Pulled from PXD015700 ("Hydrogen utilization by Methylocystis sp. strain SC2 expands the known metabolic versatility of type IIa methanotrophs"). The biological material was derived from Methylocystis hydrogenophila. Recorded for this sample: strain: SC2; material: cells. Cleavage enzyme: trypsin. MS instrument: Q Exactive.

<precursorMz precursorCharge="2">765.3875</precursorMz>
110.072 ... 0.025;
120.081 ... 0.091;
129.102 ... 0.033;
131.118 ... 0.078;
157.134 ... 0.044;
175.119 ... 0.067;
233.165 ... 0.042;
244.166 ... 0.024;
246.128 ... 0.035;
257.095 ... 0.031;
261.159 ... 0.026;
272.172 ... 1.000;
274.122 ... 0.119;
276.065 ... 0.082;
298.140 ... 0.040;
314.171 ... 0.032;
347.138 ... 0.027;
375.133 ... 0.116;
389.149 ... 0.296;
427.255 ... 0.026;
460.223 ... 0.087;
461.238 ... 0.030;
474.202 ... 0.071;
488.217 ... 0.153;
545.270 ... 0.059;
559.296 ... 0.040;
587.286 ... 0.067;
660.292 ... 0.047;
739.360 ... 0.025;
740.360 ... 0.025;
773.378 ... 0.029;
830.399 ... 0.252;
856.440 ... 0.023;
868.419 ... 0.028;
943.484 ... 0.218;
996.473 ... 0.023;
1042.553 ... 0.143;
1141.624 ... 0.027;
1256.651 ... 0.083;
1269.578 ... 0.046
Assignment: LC(cam)DVVIGLDTGDPR
Certainty: 99%
Other contenders: none close
Modified residues: carbamidomethylation on C2
Elemental formula: C64H108N18O23S
Precursor error: +3.2 ppm
Matched intensity: 81%
Backbone bonds with an ion: 10 of 13
Protein: Methanol oxidation system protein MoxJ (moxJ, A0ABX6EKQ6)
Location: 109-122
Neutral mass: 1528.760 Da
Stretches of unproven order: L1-C2, T10-D12
What each peak is: y1 at 175.119 | y2 at 272.172 | y5 at 545.270 | y6 at 660.292 | y7 at 773.378 | y8 at 830.399 | y9 at 943.484 | y10 at 1042.553 | y11 at 1141.624 | y12 at 1256.651 | b2 at 274.122 | b3 at 389.149 | b4 at 488.217 | b5 at 587.286 | a2 at 246.128 | a4 at 460.223 | internal-C(cam)D at 276.065 | internal-DVV at 314.171 | internal-C(cam)DV at 375.133 | internal-DVVI at 427.255 | internal-C(cam)DVV at 474.202